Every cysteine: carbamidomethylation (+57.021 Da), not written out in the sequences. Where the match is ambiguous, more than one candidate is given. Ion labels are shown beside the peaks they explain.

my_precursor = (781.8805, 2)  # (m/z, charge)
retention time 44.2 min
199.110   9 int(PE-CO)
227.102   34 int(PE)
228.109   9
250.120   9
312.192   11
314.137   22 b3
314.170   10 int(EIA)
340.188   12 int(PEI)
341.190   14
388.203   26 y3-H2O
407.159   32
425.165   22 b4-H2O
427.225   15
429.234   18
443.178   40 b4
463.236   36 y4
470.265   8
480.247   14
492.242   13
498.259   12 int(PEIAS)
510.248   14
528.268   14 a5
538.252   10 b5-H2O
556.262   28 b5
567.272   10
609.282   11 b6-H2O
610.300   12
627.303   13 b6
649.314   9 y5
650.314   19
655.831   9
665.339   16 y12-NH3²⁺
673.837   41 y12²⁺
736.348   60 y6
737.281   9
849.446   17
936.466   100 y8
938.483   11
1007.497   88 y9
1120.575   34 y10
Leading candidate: (+42.01)-SSPEIASLSWGQMK (prob. 99%)
Mods: acetylation on the N-terminus | Mass error: +1.2 ppm | Explained intensity: 73% | Cleavages seen: 8 of 13 | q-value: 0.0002 | Source protein: Adiposis associated Mth938 domain containing (AAMDC, A0AC11DKT5) | Protein's organism: Ovis aries | Order not shown by the fragments: S1-S2, S7-L8, G11-K14

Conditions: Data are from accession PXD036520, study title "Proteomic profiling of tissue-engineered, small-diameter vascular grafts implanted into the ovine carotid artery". organism=Ovis aries. Proteolysis was carried out with trypsin. Which instrument? timsTOF Pro.